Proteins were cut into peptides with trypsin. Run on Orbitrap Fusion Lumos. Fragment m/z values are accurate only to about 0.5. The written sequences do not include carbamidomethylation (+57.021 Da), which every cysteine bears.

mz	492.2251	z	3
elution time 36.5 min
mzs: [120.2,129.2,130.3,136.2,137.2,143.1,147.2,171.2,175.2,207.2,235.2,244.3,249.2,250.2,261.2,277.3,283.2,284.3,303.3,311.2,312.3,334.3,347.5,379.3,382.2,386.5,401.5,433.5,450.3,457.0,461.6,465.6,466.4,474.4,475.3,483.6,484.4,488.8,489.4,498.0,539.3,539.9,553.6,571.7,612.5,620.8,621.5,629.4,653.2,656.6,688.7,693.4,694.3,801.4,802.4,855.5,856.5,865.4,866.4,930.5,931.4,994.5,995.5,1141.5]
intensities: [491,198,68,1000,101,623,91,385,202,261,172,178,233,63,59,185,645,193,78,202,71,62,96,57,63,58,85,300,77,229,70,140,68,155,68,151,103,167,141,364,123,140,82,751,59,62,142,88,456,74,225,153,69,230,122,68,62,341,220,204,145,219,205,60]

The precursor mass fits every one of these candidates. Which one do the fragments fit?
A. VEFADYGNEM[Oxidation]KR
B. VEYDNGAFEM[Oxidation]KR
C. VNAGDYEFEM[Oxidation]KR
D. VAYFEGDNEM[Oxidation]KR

Option D. Count of matched b and y ions: 7 for A, 6 for B, 6 for C and 15 for D.

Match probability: 99%
Peak labels:
120.2 imm(F)
136.2 imm(Y)
143.1 a2
171.2 b2
175.2 y1
303.3 y2
347.5 y5^2
433.5 y7^2
450.3 y3
488.8 y8-18^2
498.0 y8^2
571.7 y9^2
653.2 y10^2
688.7 y11^2
693.4 y5
694.3 y5 M+1
865.4 y7
866.4 y7 M+1
994.5 y8
1141.5 y9